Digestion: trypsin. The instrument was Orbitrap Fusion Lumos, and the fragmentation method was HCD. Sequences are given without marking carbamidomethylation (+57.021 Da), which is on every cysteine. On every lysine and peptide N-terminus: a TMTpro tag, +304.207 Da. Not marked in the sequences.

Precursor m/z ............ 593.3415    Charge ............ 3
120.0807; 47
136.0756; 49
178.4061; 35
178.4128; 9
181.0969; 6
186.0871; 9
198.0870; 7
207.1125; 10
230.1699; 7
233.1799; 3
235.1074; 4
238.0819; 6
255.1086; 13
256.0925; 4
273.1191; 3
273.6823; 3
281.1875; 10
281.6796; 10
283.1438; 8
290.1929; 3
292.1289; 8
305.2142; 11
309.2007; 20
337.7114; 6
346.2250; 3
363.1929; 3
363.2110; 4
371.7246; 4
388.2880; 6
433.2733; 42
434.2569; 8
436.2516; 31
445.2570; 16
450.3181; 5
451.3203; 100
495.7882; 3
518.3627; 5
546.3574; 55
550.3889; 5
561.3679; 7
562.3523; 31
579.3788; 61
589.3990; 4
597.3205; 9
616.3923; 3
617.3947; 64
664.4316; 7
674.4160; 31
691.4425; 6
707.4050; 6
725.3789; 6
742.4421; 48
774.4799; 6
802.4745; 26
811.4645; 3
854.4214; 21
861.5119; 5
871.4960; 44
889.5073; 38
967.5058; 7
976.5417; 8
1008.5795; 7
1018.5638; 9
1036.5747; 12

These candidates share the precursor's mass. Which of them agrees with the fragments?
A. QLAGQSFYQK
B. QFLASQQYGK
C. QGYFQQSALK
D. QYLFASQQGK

Best fit: A
Matched b and y ions per candidate: 14 for A, 2 for B, 2 for C and 2 for D.

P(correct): 0.99
Annotation:
| m/z | ion |
|---|---|
| 120.08 | imm. F |
| 136.08 | imm. Y |
| 186.09 | internal-GQ |
| 207.11 | internal-SF-CO |
| 235.11 | internal-SF |
| 255.11 | internal-GQS-H2O |
| 273.12 | internal-GQS |
| 281.68 | y2-NH3^2 |
| 290.19 | y2^2 |
| 292.13 | internal-YQ |
| 305.21 | intact tag |
| 363.21 | y3-NH3^2 |
| 371.72 | y3^2 |
| 433.27 | b1 |
| 445.26 | y4^2 |
| 451.32 | y1 |
| 518.36 | a2 |
| 546.36 | b2 |
| 561.37 | y2-H2O |
| 562.35 | y2-NH3 |
| 579.38 | y2 |
| 589.40 | a3 |
| 617.39 | b3 |
| 674.42 | b4 |
| 742.44 | y3 |
| 774.48 | a5 |
| 802.47 | b5 |
| 861.51 | a6 |
| 871.50 | b6-H2O |
| 889.51 | b6 |
| 976.54 | y5 |
| 1008.58 | a7 |
| 1018.56 | b7-H2O |
| 1036.57 | b7 |